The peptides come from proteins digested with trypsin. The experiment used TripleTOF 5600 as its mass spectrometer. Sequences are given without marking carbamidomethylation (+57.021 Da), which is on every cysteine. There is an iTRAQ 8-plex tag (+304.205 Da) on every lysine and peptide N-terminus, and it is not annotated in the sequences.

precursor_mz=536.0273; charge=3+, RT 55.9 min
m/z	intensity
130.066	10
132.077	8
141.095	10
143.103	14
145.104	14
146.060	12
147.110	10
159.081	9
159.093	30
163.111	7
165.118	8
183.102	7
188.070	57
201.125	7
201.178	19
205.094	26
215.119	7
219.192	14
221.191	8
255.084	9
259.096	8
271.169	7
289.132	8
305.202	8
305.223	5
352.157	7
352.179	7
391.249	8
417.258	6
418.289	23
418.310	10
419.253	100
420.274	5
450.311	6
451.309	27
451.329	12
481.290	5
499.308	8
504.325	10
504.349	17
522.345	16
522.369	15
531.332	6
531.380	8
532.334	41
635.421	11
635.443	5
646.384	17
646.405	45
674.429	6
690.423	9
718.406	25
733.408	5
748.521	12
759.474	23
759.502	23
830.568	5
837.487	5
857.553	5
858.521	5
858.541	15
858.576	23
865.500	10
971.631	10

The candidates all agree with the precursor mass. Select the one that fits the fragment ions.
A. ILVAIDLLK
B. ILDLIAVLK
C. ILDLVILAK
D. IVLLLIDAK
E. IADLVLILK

C; ILDLVILAK. Counting the matched b and y ions gives 3 for A, 5 for B, 10 for C, 3 for D and 2 for E.

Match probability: 99%
Explained peaks: b1 at 418.289, y1 at 451.309, y2 at 522.345, b2 at 531.380, y3 at 635.443, b3 at 646.405, y4 at 748.521, b4 at 759.502, y5-NH3 at 830.568, b5 at 858.576, b6 at 971.631